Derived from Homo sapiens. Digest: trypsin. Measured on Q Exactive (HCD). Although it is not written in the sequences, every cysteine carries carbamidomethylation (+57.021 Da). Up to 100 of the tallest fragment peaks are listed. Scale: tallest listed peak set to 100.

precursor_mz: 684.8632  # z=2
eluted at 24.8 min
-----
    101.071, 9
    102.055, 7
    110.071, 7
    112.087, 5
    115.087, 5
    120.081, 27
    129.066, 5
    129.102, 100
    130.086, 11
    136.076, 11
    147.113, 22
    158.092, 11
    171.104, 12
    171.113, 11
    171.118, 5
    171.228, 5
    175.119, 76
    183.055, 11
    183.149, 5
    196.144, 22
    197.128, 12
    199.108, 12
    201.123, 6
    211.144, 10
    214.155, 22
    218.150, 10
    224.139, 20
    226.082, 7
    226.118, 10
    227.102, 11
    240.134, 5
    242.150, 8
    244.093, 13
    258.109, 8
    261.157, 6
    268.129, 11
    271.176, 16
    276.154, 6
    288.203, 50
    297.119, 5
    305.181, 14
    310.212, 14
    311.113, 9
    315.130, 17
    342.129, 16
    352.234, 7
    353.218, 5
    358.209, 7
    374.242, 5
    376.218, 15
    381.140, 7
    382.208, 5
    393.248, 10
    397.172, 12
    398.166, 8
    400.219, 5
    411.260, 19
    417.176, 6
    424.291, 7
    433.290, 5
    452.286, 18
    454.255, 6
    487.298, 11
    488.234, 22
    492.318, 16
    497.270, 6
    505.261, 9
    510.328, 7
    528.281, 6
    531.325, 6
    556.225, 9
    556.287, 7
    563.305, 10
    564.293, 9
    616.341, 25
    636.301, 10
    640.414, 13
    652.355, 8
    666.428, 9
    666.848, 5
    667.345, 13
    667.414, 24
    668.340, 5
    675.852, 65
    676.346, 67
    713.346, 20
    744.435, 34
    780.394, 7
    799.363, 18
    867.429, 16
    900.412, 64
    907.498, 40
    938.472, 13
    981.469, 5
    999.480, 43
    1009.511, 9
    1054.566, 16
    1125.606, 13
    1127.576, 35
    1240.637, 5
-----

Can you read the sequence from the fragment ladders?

Precursor: m/z 684.8632; charge: 2+; neutral mass: 1367.712 Da.

y series from the C-terminal end, starting value H2O + H+ (19.018):
y1 147.113: +128.095 = K
y2 218.150: +71.037 = A
y3 305.181: +87.031 = S
y4 376.218: +71.037 = A
y5 505.261: +129.043 = E
y6 636.301: +131.040 = M
y7 799.363: +163.062 = Y
y8 900.412: +101.049 = T
y9 999.480: +99.068 = V
y10 1127.576: +128.096 = K
Going from the last y ion to the whole peptide (MH+): 241.14 = maybe L/I + Q; order not shown

Result: [241.14]KVTYMEASAK, incomplete where a mass is shown.

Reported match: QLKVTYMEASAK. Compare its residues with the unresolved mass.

- QL: calculated 241.143, observed 241.14
The whole peptide comes to 1367.712 Da, against 1367.712 measured.

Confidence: very high, 99%
Peak labels: 129.102 (y1-H2O), 676.346 (precursor-NH3^2), 675.852 (precursor-H2O^2), 900.412 (y8), 999.480 (y9), 1127.576 (y10), 147.113 (y1), 214.155 (a2), 488.234 (y5-NH3), 224.139 (b2-H2O), 799.363 (y7), 452.286 (b4-NH3), 376.218 (y4), 305.181 (y3), 136.076 (Imm-Y), 130.086 (y1-NH3), 636.301 (y6), 218.150 (y2), 564.293 (y10^2), 505.261 (y5), 101.071 (a1), 242.150 (b2), 352.234 (b3-H2O), 358.209 (y4-H2O), 102.055 (Imm-E), 201.123 (y2-NH3), 981.469 (y9-H2O), 353.218 (b3-NH3)